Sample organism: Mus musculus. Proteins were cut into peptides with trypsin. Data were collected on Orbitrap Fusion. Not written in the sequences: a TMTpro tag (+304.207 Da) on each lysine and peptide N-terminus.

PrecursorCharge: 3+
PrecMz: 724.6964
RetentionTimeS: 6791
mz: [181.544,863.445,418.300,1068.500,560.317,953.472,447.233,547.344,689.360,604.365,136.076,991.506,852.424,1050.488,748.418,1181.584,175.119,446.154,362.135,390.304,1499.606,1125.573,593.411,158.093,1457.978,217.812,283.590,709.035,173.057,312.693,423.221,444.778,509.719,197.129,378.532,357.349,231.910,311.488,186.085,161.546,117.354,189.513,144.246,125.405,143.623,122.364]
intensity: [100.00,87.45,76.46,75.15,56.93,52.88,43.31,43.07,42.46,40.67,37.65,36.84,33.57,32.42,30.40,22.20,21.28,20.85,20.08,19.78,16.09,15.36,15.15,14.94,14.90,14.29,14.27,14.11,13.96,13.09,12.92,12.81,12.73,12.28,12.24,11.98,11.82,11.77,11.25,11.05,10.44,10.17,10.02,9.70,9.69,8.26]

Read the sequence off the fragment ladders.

Neutral mass 2171.067 Da (precursor m/z 724.6964, 3+).

The y ions, taken from the C-terminus, build up from water plus a proton (19.018):
y1 175.119: +156.101 = R
y 447.233: +272.114 = an unassigned stretch
y 560.317: +113.084 = L/I
y 689.360: +129.043 = E
y 852.424: +163.064 = Y
y 953.472: +101.048 = T
y 1068.500: +115.028 = D
y 1181.584: +113.084 = L/I
From the final y ion to the whole peptide (MH+): 990.49 = an unassigned stretch

Beginning at a proton (1.007), read the b ions from the N-terminus:
b1 418.300: +417.293 = L/I with the terminal +304.21
b2 547.344: +129.044 = E
b3 604.365: +57.021 = G
b5 748.418: +144.053 = a gap that could be G + S
b6 863.445: +115.027 = D
b7 991.506: +128.061 = Q

These singly charged ions give only part of the sequence: LEG{144.053}DQLDTYEL{272.114}R. Read L as L or I.

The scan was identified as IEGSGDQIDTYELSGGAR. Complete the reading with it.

SG accounts for the 144.053 gap (calc. 144.053).
SGGA accounts for the 272.114 gap (calc. 272.112).
The whole peptide comes to 2171.067 Da, against 2171.067 measured.

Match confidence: 0.99
Ions assigned: 863.445 -> b6, 418.300 -> b1, 1068.500 -> y10, 560.317 -> y6, 953.472 -> y9, 447.233 -> y5, 547.344 -> b2, 689.360 -> y7, 604.365 -> b3, 136.076 -> Imm-Y, 991.506 -> b7, 852.424 -> y8, 1050.488 -> y10-H2O, 748.418 -> b5, 1181.584 -> y11, 175.119 -> y1, 390.304 -> a1, 158.093 -> y1-NH3, 173.057 -> int(GD)